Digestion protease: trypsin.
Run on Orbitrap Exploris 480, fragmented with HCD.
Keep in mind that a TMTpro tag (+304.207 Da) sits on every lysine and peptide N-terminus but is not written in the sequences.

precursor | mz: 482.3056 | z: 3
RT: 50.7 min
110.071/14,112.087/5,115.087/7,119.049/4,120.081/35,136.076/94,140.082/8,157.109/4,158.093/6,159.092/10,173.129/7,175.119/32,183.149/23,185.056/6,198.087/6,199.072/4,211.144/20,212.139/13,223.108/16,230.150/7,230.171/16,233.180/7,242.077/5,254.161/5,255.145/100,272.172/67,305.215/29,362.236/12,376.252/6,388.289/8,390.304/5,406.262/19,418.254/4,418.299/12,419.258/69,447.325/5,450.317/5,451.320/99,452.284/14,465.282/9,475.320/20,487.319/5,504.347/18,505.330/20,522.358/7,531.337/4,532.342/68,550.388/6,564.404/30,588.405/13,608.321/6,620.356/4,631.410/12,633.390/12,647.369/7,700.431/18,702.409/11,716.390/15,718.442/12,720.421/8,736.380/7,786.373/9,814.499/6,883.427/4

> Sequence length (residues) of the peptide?
A total of 7 residues.

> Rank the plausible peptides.
NLVSYLK 99%

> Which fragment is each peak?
[(136.08, "imm Y"), (272.17, "y4+++"), (305.22, "tag ion"), (419.26, "b1+"), (451.32, "y1+"), (504.35, "a2+"), (532.34, "b2+"), (564.40, "y2+"), (631.41, "b3+"), (700.43, "b4-H2O+"), (718.44, "b4+"), (814.50, "y4+")]